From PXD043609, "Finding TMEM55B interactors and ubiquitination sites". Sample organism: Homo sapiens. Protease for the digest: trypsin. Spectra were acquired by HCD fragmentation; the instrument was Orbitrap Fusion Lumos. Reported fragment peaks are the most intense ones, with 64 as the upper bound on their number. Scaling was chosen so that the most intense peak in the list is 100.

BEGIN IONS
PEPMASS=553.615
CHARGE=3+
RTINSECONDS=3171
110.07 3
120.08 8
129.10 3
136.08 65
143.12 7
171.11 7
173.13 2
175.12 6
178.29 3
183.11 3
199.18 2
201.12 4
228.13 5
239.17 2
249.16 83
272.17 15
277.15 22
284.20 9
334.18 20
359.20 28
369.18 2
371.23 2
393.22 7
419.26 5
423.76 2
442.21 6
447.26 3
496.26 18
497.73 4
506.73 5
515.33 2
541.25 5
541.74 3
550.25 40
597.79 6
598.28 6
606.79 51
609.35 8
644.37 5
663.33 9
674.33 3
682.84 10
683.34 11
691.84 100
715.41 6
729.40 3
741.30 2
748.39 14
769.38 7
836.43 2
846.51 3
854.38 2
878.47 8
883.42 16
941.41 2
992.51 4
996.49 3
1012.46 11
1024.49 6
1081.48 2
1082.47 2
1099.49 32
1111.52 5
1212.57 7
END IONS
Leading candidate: YLGLLSENC[+57.0215]LHSPR [0.99]
Mods: carbamidomethylation on C9 | Elemental formula: C72H115N21O22S | Calculated mass: 1657.8246 Da | Share of listed intensity explained: 88% | Backbone bonds with an ion: 13 of 13 | Source protein: FYVE, RhoGEF and PH domain-containing protein 5 (FGD5, Q6ZNL6) | Taxon: Homo sapiens | Neutral mass: 1657.823 Da | Residues the ladder does not order: none
Matched peaks: 110.07 immonium H | 136.08 immonium Y | 143.12 int. LG-CO | 171.11 int. LG | 173.13 int. LS-CO | 175.12 y_1 | 183.11 int. LS-H2O | 201.12 int. LS | 249.16 a_2 | 272.17 y_2 | 277.15 b_2 | 284.20 int. LGL | 334.18 b_3 | 359.20 y_3 | 371.23 int. GLLS | 419.26 a_4 | 442.21 y_7^2+ | 447.26 b_4 | 496.26 y_4 | 497.73 y_8-H2O^2+ | 506.73 y_8^2+ | 541.25 y_9-H2O^2+ | 541.74 y_9-NH3^2+ | 550.25 y_9^2+ | 597.79 y_10-H2O^2+ | 598.28 y_10-NH3^2+ | 606.79 y_10^2+ | 609.35 y_5 | 663.33 y_11^2+ | 682.84 y_12-H2O^2+ | 683.34 y_12-NH3^2+ | 691.84 y_12^2+ | 748.39 y_13^2+ | 769.38 y_6 | 883.42 y_7 | 1012.46 y_8 | 1081.48 y_9-H2O | 1082.47 y_9-NH3 | 1099.49 y_9 | 1212.57 y_10